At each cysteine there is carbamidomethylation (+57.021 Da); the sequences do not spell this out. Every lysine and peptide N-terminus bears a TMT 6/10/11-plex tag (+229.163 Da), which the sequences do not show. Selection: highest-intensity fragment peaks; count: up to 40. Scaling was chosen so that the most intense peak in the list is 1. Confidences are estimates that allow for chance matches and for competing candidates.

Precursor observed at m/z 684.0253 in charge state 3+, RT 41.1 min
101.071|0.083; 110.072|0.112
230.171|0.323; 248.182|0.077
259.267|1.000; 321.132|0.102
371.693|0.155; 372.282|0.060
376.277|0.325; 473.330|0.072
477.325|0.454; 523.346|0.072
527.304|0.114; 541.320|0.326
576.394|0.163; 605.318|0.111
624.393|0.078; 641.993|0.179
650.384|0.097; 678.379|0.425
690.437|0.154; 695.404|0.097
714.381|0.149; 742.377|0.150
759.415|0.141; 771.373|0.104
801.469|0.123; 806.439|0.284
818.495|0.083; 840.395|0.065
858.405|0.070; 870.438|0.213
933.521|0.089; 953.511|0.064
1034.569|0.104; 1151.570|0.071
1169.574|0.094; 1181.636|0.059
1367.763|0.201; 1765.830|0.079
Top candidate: M[Oxidation]INHQFTDQNVTK
Estimated probability: 90%
Lower-ranked matches: nothing close
Mods: oxidation on M1
Formula: C83[13C]8H146N22[15N]2O27S
Calculated mass: 2049.0719 Da
Precursor mass error: -8.7 ppm
Share of listed intensity explained: 31%
Bond coverage: 8 of 12
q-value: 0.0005
Source protein: Spore germination protein-like protein YpzD (ypzD, O32013)
Precursor neutral mass: 2049.054 Da
Marked peaks: 376.28 is y_1, 477.33 is y_2, 576.39 is y_3, 690.44 is y_4, 818.50 is y_5, 933.52 is y_6, 1034.57 is y_7, 1181.64 is y_8, 801.47 is y_5-NH3, 101.07 is immonium Q, 110.07 is immonium H, 230.17 is intact tag

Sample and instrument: Taxonomy: Bacillus subtilis PY79. Sample details: strain: PY79; material: mature spores; extract: high pH reversed-phase peptide fraction; fraction: 3. Digestion was done with trypsin. Mass spectrometer: Orbitrap Fusion.